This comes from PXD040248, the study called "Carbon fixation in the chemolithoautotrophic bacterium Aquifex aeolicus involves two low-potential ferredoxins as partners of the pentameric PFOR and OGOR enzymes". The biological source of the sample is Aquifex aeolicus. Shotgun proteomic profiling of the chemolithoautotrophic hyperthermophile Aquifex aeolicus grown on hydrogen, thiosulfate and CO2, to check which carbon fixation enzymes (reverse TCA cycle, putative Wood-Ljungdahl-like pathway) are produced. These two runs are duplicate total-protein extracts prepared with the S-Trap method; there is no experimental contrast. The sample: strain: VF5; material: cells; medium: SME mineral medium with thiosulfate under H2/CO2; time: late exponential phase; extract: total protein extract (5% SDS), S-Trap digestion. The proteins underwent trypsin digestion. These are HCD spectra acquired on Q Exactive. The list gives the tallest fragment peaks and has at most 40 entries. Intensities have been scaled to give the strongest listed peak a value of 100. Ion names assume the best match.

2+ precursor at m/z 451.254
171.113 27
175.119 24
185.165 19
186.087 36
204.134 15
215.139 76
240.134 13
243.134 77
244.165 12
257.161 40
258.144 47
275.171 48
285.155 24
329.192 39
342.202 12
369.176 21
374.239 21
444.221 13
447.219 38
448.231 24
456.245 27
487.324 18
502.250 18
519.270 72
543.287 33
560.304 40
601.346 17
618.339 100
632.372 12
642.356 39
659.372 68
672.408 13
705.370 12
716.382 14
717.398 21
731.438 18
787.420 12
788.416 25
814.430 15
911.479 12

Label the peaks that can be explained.
- 171.113: internal-IG
- 215.139: a2
- 243.134: b2
- 257.161: y2-H2O
- 258.144: y2-NH3
- 275.171: y2
- 342.202: b3
- 447.219: y4
- 560.304: y5
- 659.372: y6
- 788.416: y7

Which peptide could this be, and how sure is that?
LEVIGDQK
Reliability: confident, 99%